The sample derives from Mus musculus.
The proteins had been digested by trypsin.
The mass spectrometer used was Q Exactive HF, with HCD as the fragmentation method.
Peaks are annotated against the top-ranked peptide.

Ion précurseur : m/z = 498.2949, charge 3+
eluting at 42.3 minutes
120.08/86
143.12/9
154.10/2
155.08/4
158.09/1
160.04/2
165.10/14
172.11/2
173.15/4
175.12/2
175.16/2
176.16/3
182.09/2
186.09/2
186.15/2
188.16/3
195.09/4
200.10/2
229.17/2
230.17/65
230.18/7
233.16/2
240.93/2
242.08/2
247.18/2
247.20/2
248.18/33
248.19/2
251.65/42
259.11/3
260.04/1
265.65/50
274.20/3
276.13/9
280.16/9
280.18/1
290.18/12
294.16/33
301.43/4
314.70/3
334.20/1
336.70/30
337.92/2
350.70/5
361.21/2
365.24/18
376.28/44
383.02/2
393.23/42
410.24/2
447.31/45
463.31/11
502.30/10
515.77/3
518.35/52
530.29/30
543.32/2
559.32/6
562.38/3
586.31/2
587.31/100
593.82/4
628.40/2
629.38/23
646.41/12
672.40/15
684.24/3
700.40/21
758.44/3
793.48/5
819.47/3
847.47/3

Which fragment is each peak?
[(376.28, "y1 +K[TMT6plex]"), (447.31, "y2 +A"), (518.35, "y3 +A"), (646.41, "y4 +Q"), (793.48, "y5 +F"), (393.23, "b1 +[TMT6plex]-Y"), (530.29, "b2 +H"), (265.65, "b2²⁺"), (587.31, "b3 +G"), (294.16, "b3²⁺"), (700.40, "b4 +I"), (350.70, "b4²⁺"), (847.47, "b5 +F"), (628.40, "y4-H2O"), (629.38, "y4-NH3"), (365.24, "a1"), (502.30, "a2"), (559.32, "a3"), (672.40, "a4"), (819.47, "a5"), (172.11, "int. QA-CO"), (195.09, "int. HG"), (200.10, "int. QA"), (276.13, "int. FQ"), (120.08, "imm. F"), (230.17, "intact tag")]

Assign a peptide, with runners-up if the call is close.
[TMT6plex]-YHGIFQAAK[TMT6plex] (secure)

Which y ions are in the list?
y1, y2, y3, y4 and y5.

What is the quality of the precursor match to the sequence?
Calculation gives m/z 498.2941, hence an error of +1.7 ppm.